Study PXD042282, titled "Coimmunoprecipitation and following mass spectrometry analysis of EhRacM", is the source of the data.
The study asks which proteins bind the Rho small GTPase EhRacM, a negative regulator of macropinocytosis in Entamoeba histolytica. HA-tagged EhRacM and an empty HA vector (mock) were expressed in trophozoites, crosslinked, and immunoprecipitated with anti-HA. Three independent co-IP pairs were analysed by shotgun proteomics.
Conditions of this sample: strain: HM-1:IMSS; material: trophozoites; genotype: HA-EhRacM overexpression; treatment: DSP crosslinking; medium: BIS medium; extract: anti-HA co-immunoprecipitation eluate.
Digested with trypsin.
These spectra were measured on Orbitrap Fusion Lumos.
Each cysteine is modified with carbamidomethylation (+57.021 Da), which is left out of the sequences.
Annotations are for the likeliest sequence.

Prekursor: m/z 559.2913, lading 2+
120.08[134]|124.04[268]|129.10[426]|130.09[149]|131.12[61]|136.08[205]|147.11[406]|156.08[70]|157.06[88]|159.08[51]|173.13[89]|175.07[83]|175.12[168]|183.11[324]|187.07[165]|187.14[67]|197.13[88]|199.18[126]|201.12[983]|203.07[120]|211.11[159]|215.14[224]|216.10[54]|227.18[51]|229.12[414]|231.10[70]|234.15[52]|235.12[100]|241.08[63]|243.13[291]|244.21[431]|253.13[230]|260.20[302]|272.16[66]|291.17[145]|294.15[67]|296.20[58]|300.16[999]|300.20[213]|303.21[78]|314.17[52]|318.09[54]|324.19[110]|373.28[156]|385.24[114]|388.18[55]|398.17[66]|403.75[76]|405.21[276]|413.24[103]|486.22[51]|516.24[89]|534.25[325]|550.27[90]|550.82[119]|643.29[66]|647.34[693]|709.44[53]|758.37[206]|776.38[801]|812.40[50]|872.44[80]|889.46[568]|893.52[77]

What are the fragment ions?
147.11 y1 +K | 234.15 y2 +S | 291.17 y3 +G | 405.21 y4 +N | 534.25 y5 +E | 647.34 y6 +L | 776.38 y7 +E | 889.46 y8 +I | 229.12 b2 +EV | 129.10 y1-H2O | 130.09 y1-NH3 | 388.18 y4-NH3 | 516.24 y5-H2O | 758.37 y7-H2O | 872.44 y8-NH3 | 211.11 b2-H2O | 324.19 b3-H2O | 201.12 a2 | 215.14 int(IE-CO) | 243.13 int(IE) | 486.22 int(ELEN)

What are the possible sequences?
1. EVIELENGSK 99%

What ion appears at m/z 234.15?
The peak at m/z 234.15 is assigned to y2, which represents the last 2 residues (SK), charge 1+.

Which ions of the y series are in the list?
y1, y2, y3, y4, y5, y6, y7 and y8.